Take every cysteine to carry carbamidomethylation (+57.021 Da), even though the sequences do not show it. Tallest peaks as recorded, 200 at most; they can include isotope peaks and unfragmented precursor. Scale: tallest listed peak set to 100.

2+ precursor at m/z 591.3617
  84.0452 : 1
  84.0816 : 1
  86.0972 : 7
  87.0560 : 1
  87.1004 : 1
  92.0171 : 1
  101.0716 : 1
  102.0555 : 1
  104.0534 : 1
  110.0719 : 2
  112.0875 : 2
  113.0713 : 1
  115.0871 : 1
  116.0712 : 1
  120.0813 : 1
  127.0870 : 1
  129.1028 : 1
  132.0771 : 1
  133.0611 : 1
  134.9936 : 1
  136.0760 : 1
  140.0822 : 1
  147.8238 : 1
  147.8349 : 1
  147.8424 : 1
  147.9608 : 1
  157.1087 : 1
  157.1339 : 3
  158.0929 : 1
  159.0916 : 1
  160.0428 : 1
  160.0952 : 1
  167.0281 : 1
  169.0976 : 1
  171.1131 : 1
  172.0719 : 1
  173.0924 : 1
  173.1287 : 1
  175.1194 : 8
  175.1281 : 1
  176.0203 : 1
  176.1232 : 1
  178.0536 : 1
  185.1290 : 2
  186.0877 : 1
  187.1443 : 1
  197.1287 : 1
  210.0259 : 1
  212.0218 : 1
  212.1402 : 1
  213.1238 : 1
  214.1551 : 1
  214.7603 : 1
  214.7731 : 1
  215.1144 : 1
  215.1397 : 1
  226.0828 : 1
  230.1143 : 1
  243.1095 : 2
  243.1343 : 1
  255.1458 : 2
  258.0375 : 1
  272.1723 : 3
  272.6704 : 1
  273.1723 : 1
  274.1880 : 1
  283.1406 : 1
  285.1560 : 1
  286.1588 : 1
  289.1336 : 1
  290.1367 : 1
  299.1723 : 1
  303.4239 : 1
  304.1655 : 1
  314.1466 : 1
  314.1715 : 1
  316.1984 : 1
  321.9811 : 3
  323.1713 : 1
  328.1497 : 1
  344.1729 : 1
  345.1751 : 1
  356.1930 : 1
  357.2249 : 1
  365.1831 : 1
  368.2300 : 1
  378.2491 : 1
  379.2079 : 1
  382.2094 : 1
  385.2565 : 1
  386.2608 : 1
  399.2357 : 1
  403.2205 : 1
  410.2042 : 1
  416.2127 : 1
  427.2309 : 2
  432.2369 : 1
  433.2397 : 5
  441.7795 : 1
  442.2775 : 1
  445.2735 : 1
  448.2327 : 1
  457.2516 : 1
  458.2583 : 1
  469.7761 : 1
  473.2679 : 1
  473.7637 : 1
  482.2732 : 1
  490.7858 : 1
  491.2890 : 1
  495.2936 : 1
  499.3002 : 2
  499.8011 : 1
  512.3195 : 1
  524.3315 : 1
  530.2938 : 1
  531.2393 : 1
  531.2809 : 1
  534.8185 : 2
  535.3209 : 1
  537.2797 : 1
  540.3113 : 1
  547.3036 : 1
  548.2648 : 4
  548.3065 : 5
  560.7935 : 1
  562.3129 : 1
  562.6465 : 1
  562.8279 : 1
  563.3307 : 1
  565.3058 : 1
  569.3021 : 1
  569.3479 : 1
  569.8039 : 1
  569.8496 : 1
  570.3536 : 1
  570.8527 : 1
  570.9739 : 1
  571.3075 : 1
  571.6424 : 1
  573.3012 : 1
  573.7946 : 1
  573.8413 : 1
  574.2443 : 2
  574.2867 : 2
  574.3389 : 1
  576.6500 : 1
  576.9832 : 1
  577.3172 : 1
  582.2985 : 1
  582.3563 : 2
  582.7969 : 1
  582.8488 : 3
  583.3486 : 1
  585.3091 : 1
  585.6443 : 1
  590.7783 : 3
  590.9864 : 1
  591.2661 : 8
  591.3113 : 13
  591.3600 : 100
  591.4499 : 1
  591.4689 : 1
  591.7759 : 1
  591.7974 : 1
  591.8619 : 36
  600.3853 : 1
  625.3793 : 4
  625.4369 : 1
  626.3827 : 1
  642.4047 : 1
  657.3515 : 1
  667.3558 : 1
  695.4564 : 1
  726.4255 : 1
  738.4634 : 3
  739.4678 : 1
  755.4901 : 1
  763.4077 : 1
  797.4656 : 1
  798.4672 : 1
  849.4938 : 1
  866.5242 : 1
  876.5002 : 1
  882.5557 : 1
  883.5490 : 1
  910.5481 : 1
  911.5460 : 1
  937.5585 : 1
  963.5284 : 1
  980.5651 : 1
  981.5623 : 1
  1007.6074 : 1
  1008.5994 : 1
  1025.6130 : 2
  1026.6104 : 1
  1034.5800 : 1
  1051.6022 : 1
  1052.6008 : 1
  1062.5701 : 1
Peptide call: LANQITRLPR 99%
PTMs: none
Molecular formula: C51H92N18O14
Theoretical neutral mass: 1180.7040 Da
Error: +4.1 ppm
Share of listed intensity explained: 55%
Bonds covered: 8 of 9
Protein: Threonine synthase (thrC, A0A0S4KR17)
Residues: 208-217
Organism: Candidatus Nitrospira
Observed mass: 1180.709 Da
Peaks accounted for: 84.0452: Q-NH3 immonium, 86.0972: L/I immonium, 87.0560: N immonium, 87.1004: L/I immonium M+1, 101.0716: Q immonium, 112.0875: R-NH3 immonium, 157.1087: y1-H2O, 157.1339: a2, 158.0929: y1-NH3, 175.1194: y1, 176.1232: y1 M+1, 185.1290: b2, 186.0877: int(AN), 187.1443: int(IT-CO), 197.1287: int(IT-H2O), 215.1144: int(NQ-CO), 215.1397: int(IT), 243.1095: int(NQ), 255.1458: y2-NH3, 272.1723: y2, 299.1723: b3, 314.1466: int(ANQ), 356.1930: int(NQI), 368.2300: y3-NH3, 378.2491: y6²⁺, 385.2565: y3, 386.2608: y3 M+1, 399.2357: b7²⁺, 410.2042: b4-NH3, 427.2309: b4, 442.2775: y7²⁺, 490.7858: y8-NH3²⁺, 491.2890: y8-NH3²⁺ M+1, 499.3002: y8²⁺, 499.8011: y8²⁺ M+1, 512.3195: a5, 524.3315: y4-NH3, 534.8185: y9²⁺, 535.3209: y9²⁺ M+1, 540.3113: b5, 582.3563: parent-H2O²⁺, 582.8488: parent-NH3²⁺, 583.3486: parent-NH3²⁺ M+1, 591.3600: parent²⁺, 625.3793: y5-NH3, 626.3827: y5-NH3 M+1, 642.4047: y5, 738.4634: y6-NH3, 739.4678: y6-NH3 M+1, 755.4901: y6, 797.4656: b7, 798.4672: b7 M+1, 866.5242: y7-NH3, 882.5557: a8, 910.5481: b8, 911.5460: b8 M+1, 980.5651: y8-NH3, 981.5623: y8-NH3 M+1, 1007.6074: b9, 1051.6022: y9-NH3, 1052.6008: y9-NH3 M+1

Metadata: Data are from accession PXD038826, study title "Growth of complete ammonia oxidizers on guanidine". The sample was sourced from Candidatus Nitrospira inopinata. Cells lysed in urea/thiourea, reduced with DTT, alkylated with iodoacetamide, trypsin digested, desalted on C18 ZipTips; nanoLC-MS on Q Exactive HF, Orbitrap MS 350-1550 m/z at 120,000 resolution. Digestion: trypsin. Setup: Q Exactive HF, HCD.